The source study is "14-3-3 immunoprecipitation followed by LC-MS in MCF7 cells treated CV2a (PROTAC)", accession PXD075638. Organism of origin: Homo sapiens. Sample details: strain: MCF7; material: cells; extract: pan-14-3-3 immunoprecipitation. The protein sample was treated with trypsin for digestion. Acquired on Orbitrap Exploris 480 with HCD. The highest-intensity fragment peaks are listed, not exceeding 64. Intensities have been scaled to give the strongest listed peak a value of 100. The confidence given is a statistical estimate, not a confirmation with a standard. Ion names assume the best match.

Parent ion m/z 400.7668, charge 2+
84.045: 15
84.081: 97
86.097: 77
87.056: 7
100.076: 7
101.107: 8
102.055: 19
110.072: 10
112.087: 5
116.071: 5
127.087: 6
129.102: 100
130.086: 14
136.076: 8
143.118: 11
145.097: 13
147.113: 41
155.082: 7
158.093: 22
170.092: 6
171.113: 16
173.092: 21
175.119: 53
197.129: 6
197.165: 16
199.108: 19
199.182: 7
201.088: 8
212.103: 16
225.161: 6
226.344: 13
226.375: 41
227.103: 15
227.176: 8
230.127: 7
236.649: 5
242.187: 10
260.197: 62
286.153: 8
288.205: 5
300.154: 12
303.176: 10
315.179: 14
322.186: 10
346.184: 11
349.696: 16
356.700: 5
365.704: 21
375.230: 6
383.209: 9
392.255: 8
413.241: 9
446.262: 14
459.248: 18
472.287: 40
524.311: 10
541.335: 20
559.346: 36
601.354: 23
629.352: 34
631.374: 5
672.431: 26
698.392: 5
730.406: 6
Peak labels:
147.113 → y1
260.197 → y2
446.262 → y4
559.346 → y5
672.431 → y6
242.187 → b2
541.335 → b5
129.102 → y1-H2O
130.086 → y1-NH3
225.161 → b2-NH3
524.311 → b5-NH3
101.107 → a1
392.255 → prec-NH3++
300.154 → int. IAD
413.241 → int. IIAD
84.081 → imm K-NH3
86.097 → imm L/I
Plausible peptides:
#1 KIIADIK - probable, 95%
Elemental formula: C37H69N9O10 | Calculated monoisotopic mass: 799.5167 Da | Precursor mass error: +2.9 ppm | Intensity explained: 46% | Backbone bonds with an ion: 5 of 6 | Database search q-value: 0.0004